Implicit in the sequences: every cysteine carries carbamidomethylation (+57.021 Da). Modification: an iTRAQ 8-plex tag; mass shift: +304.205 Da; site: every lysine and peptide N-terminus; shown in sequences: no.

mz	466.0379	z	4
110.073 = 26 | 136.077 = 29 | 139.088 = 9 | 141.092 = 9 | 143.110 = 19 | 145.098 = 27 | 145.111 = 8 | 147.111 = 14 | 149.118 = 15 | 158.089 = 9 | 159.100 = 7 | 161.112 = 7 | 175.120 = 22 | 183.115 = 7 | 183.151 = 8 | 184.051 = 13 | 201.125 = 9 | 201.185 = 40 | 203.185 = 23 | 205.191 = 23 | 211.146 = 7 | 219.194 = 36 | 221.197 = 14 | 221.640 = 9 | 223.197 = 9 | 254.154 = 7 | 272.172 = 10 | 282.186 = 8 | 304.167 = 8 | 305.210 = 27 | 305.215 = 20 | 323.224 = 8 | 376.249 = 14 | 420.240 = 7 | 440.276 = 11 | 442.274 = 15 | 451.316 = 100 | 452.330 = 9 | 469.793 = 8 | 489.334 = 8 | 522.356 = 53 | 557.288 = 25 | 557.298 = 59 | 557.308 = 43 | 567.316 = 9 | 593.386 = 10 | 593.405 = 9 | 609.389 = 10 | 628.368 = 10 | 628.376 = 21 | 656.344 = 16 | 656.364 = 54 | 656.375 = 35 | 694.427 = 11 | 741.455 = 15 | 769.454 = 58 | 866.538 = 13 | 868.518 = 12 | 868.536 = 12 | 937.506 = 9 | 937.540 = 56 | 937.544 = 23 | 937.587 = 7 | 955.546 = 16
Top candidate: HDVIVSIVTAAK
Estimated confidence: 0.99
Modified residues: only the fixed ones
Molecular formula: C70[13C]14H145N21[15N]2O23
Calculated monoisotopic mass: 1860.1294 Da
Error: -3.7 ppm
Backbone bonds with an ion: 10 of 11
Protein's organism: Felis catus
Order not fixed by the main ion series: I7-V8
Explained peaks: 451.316 (y1) | 557.298 (b2) | 769.454 (b4) | 937.540 (b6-H2O) | 656.364 (b3) | 522.356 (y2) | 305.210 (tag ion) | 110.073 (H immonium) | 628.376 (a3) | 955.546 (b6) | 442.274 (b1) | 741.455 (a4) | 868.518 (b5) | 694.427 (y4) | 593.386 (y3) | 201.125 (internal SI) | 221.640 (b1²⁺)

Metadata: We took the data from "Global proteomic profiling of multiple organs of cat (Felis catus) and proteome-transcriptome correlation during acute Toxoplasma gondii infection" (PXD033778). The analysed material came from Felis catus. Sample conditions: time: 7 days post-infection. Enzyme: trypsin. The spectra were recorded on TripleTOF 5600.